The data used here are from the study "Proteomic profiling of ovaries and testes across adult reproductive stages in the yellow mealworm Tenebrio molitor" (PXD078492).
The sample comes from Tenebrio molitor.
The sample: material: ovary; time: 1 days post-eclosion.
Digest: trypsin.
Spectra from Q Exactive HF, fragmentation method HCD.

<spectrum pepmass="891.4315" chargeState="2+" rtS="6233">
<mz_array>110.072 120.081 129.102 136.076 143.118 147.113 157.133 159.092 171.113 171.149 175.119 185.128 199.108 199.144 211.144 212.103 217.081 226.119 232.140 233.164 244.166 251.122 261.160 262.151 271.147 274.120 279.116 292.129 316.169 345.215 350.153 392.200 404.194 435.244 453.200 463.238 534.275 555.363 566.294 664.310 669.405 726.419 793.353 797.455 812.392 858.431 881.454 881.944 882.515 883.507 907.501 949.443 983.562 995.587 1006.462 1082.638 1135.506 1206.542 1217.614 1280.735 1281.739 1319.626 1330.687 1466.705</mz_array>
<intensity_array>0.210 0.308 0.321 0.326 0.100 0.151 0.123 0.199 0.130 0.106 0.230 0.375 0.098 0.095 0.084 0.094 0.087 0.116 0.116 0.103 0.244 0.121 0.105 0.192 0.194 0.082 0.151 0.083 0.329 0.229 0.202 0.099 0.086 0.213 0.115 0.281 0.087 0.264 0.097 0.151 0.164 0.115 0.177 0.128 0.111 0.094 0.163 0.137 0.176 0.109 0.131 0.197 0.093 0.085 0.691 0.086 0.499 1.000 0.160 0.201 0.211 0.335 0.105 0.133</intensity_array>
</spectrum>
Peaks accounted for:
| m/z | ion |
|---|---|
| 120.081 | immonium F |
| 157.133 | a2 |
| 175.119 | y1 |
| 185.128 | b2 |
| 217.081 | internal ES |
| 233.164 | internal FI-28 |
| 251.122 | internal MF-28 |
| 261.160 | internal FI |
| 262.151 | y2 |
| 274.120 | internal C[+57.0215]L |
| 279.116 | internal MF |
| 316.169 | b3 |
| 350.153 | internal AMF |
| 392.200 | internal MFI |
| 435.244 | a4 |
| 463.238 | b4 |
| 664.310 | y5 |
| 793.353 | y6 |
| 949.443 | y8 |
| 1006.462 | y9 |
| 1135.506 | y10 |
| 1206.542 | y11 |
| 1319.626 | y12 |
| 1466.705 | y13 |
Proposed peptide: IAMFIAEGGVEC[+57.0215]LESR
Probability: 99%
Modified residues: carbamidomethylation on C12
Molecular formula: C76H124N20O25S2
Theoretical neutral mass: 1780.8488 Da
Share of listed intensity explained: 52%
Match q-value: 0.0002
From protein: Uncharacterized protein (GEV33_014268, A0A8J6LD58)
Location: 165-180
Taxon: Tenebrio molitor
Precursor neutral mass: 1780.848 Da
Likely interfering peptide: VVISRPTGPSGQGNLDISVAGPNIPTK, charge 3, m/z 892.16; its peaks: y1 147.113, b2 199.144, y3 345.215, b5 555.363, y7 726.419, y8 797.455